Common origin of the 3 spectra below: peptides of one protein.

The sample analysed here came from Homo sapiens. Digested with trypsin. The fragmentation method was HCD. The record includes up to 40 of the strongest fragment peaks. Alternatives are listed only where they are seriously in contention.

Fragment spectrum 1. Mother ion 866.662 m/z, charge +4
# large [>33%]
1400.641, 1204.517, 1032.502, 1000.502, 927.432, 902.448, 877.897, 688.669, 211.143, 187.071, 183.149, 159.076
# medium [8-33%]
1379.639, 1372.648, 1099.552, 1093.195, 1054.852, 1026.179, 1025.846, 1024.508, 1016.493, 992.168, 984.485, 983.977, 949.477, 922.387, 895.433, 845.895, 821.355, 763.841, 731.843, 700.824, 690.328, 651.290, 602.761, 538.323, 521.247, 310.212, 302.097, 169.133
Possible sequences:
1) DADSTEFRPNAPVPLVIDM(+15.99)PEHNPGNLGGTMR - 99%
Peak labels:
| m/z | ion |
|---|---|
| 159.076 | a2+ |
| 183.149 | int PL-CO |
| 187.071 | b2+ |
| 211.143 | int PL |
| 302.097 | b3+ |
| 310.212 | int VPL |
| 521.247 | y5+ |
| 538.323 | int PLVID |
| 602.761 | b11++ |
| 651.290 | b12++ |
| 688.669 | y19+++ |
| 690.328 | y13++ |
| 700.824 | b13++ |
| 731.843 | y14-CH4SO++ |
| 763.841 | y14++ |
| 821.355 | y15++ |
| 845.895 | y16-CH4SO++ |
| 877.897 | y16++ |
| 895.433 | y17-CH4SO++ |
| 902.448 | y9+ |
| 922.387 | b8+ |
| 927.432 | y17++ |
| 983.977 | y18++ |
| 984.485 | y18++ isotope |
| 992.168 | y27+++ |
| 1000.502 | y19-CH4SO++ |
| 1016.493 | y10+ |
| 1025.846 | y28+++ |
| 1026.179 | y28+++ isotope |
| 1032.502 | y19++ |
| 1054.852 | y29+++ |
| 1093.195 | y30+++ |
| 1204.517 | b11+ |
| 1372.648 | a13+ |
| 1379.639 | y13+ |
| 1400.641 | b13+ |

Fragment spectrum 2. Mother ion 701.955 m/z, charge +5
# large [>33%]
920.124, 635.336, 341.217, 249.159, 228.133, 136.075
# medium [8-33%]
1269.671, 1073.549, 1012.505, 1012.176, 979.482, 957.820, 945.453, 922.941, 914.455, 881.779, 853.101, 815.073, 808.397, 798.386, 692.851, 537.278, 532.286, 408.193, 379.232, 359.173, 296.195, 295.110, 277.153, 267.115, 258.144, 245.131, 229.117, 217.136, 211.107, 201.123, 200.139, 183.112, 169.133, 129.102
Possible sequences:
1) LNLMYIDSIDLEKITETEDPVKFHEAWQK - 99%
Peak labels:
| m/z | ion |
|---|---|
| 129.102 | y1-H2O+ |
| 136.075 | immonium Y |
| 183.112 | int SI-H2O |
| 200.139 | a2+ |
| 201.123 | int SI |
| 211.107 | b2-NH3+ |
| 217.136 | int LM-CO |
| 228.133 | b2+ |
| 229.117 | int ID |
| 245.131 | int LM |
| 249.159 | int YI-CO |
| 258.144 | y2-NH3+ |
| 267.115 | int MY-CO |
| 277.153 | int YI |
| 295.110 | int MY |
| 341.217 | b3+ |
| 359.173 | int NLM |
| 408.193 | int LMY |
| 532.286 | y4+ |
| 537.278 | y8++ |
| 635.336 | y10++ |
| 692.851 | y11++ |
| 798.386 | y6+ |
| 815.073 | y20+++ |
| 881.779 | y22+++ |
| 920.124 | y23+++ |
| 922.941 | y15++ |
| 945.453 | y7+ |
| 957.820 | y24+++ |
| 979.482 | y16++ |
| 1012.176 | y25+++ |
| 1012.505 | y25+++ isotope |
| 1073.549 | y8+ |
| 1269.671 | y10+ |

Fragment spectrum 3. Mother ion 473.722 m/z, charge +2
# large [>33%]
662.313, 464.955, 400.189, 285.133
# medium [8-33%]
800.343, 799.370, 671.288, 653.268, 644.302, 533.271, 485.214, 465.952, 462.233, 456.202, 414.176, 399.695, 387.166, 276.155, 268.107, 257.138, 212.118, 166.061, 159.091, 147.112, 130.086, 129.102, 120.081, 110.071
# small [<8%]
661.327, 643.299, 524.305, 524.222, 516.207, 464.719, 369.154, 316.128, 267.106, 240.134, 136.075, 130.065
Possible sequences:
1) FHEAWQ(+0.98)K - 99%
Peak labels:
| m/z | ion |
|---|---|
| 110.071 | immonium H |
| 120.081 | immonium F |
| 129.102 | y1-H2O+ |
| 130.086 | y1-NH3+ |
| 147.112 | y1+ |
| 159.091 | immonium W |
| 257.138 | a2+ |
| 267.106 | int HE |
| 276.155 | y2+ |
| 285.133 | b2+ |
| 316.128 | int WQ(+0.98) |
| 369.154 | int EAW-H2O |
| 387.166 | int EAW |
| 400.189 | y6++ |
| 414.176 | b3+ |
| 462.233 | y3+ |
| 464.719 | parent-H2O++ |
| 485.214 | b4+ |
| 516.207 | int EAWQ(+0.98) |
| 524.222 | int HEAW |
| 533.271 | y4+ |
| 643.299 | a5+ |
| 644.302 | y5-H2O+ |
| 662.313 | y5+ |
| 671.288 | b5+ |
| 799.370 | y6+ |

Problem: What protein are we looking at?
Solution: CTP synthase 2 (CTPS2, Q9NRF8).

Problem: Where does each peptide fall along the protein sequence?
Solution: LNLMYIDSIDLEKITETEDPVKFHEAWQK (332-360), FHEAWQK (354-360), DADSTEFRPNAPVPLVIDMPEHNPGNLGGTMR (418-449).

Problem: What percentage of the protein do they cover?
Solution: 61 of 586 residues; coverage 10%.